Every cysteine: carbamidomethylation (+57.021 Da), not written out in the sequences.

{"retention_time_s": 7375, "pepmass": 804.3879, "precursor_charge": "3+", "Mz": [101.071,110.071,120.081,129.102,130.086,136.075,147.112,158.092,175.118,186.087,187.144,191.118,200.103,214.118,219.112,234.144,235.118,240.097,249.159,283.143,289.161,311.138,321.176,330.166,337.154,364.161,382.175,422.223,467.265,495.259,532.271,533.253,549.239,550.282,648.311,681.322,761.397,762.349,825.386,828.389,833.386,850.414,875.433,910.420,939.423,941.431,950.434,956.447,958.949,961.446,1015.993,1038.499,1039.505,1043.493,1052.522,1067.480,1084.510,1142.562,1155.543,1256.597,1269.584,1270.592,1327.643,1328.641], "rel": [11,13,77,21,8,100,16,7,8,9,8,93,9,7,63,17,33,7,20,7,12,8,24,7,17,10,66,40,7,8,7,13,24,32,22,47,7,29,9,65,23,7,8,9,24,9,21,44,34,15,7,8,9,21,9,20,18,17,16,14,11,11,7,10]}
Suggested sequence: AFYIPHEGQVNAQQFMQTSSK - 99%
Modifications: none
Calculated monoisotopic mass: 2410.1376 Da
Precursor error: +1.8 ppm
Bond coverage: 16 of 20
Order not fixed by the main ion series: A1-F2, H6-Q9
What each peak is: 147.112 -> y1; 234.144 -> y2; 321.176 -> y3; 422.223 -> y4; 550.282 -> y5; 681.322 -> y6; 828.389 -> y7; 956.447 -> y8; 1084.510 -> y9; 1155.543 -> y10; 1269.584 -> y11; 910.420 -> y16^2+; 958.949 -> y17^2+; 219.112 -> b2; 382.175 -> b3; 495.259 -> b4; 1043.493 -> b9; 1142.562 -> b10; 1256.597 -> b11; 1327.643 -> b12; 129.102 -> y1-H2O; 130.086 -> y1-NH3; 532.271 -> y5-H2O; 533.253 -> y5-NH3; 939.423 -> y8-NH3; 1067.480 -> y9-NH3; 833.386 -> y15-NH3^2+; 950.434 -> y17-NH3^2+; 364.161 -> b3-H2O; 191.118 -> a2; 467.265 -> a4; 158.092 -> internal GQ-CO; 186.087 -> internal GQ; 200.103 -> internal AQ; 214.118 -> internal VN; 235.118 -> internal PH; 283.143 -> internal FY-CO; 311.138 -> internal FY; 549.239 -> internal PHEGQ; 648.311 -> internal PHEGQV; 101.071 -> immonium Q; 110.071 -> immonium H; 120.081 -> immonium F; 136.075 -> immonium Y; 1270.592 -> y11 iso1; 1328.641 -> b12 iso1

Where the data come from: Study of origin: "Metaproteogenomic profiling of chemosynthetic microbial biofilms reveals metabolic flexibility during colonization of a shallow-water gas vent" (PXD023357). Recorded for this sample: organism: microbial mat metagenome (Epsilon- and Gammaproteobacteria); material: filamentous microbial biofilm; setting: shallow-water marine gas vent, about 3 m depth; extract: total protein, Laemmli buffer and urea, in-gel trypsin digest; method: label-free nanoLC-MS/MS, C18, Q Exactive HF, data-dependent acquisition. Digested with trypsin.